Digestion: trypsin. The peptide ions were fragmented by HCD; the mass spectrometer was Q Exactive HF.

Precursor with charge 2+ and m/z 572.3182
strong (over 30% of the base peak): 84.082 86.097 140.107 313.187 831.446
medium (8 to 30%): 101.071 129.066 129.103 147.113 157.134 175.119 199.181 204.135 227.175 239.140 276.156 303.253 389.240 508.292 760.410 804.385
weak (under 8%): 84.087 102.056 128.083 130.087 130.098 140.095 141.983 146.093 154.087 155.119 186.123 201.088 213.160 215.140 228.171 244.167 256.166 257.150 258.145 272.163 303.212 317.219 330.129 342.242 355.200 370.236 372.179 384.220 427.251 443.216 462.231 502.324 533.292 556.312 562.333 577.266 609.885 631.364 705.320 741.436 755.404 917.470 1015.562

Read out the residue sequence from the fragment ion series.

The precursor sits at m/z 572.3182 with charge 2+, so the neutral mass is 1142.622 Da.

y ladder (C-terminus first), start = water + proton (19.018):
y1 147.113: +128.095 = K
y2 276.156: +129.043 = E
y3 389.240: +113.084 = L/I
y4 502.324: +113.084 = L/I
y5 631.364: +129.040 = E
y6 760.410: +129.046 = E
y7 831.446: +71.036 = A
y? 1015.562: +184.116 = a mass that would fit A + L/I
Last y -> MH+ (whole peptide): 128.07 = a mass that would fit Q, or A + G

b series, N-terminal end first, starting from the mass of a proton (1.007):
b? 129.066: +128.059 = a mass that would fit Q, or A + G
b? 313.187: +184.121 = a mass that would fit A + L/I
b? 384.220: +71.033 = A

Combined: [128.059][184.121]AEELLEK. These steps give only the mass of each gap. L is written for L/I.

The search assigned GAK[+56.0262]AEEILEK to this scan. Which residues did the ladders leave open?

GA accounts for the 128.059 gap (calc. 128.059).
K[+56.0262] accounts for the 184.121 gap (calc. 184.121).
Peptide mass: 1142.618 Da (calculated).

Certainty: fairly confident
Fragment assignments: 147.11 y1+ | 276.16 y2+ | 389.24 y3+ | 502.32 y4+ | 631.36 y5+ | 760.41 y6+ | 831.45 y7+ | 1015.56 y8+ | 508.29 y8++ | 129.07 b2+ | 313.19 b3+ | 384.22 b4+ | 129.10 y1-H2O+ | 130.09 y1-NH3+ | 258.15 y2-H2O+ | 101.07 a2+ | 330.13 internal AEE | 372.18 internal EEI | 443.22 internal AEEI | 84.08 K-NH3 immonium | 86.10 L/I immonium | 102.06 E immonium